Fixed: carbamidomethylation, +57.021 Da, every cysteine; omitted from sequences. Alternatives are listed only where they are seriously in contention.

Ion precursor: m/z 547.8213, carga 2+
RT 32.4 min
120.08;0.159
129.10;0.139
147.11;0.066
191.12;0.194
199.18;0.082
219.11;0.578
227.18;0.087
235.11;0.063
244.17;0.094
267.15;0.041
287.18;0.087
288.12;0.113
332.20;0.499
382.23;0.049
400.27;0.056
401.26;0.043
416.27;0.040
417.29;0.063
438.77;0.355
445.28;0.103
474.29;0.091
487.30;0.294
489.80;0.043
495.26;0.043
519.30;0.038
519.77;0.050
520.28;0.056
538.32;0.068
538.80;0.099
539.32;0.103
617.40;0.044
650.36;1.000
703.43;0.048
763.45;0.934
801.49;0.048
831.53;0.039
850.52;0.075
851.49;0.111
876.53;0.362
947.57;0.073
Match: FAILYSRPK (confident)
Explained intensity: 81% | Backbone bonds with an ion: 8 of 8 | Measured neutral mass: 1093.628 Da | Order not fixed by the main ion series: none
Fragment annotation:
147.11,y(1)
244.17,y(2)
400.27,y(3)
487.30,y(4)
650.36,y(5)
763.45,y(6)
382.23,y(6)^2
876.53,y(7)
438.77,y(7)^2
947.57,y(8)
474.29,y(8)^2
219.11,b(2)
332.20,b(3)
445.28,b(4)
129.10,y(1)-H2O
191.12,a(2)
417.29,a(4)
199.18,internal IL-CO
227.18,internal IL
120.08,imm. F

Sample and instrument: The sample: run type: standard. Frag. method: HCD. These are synthetic peptides, not a digest.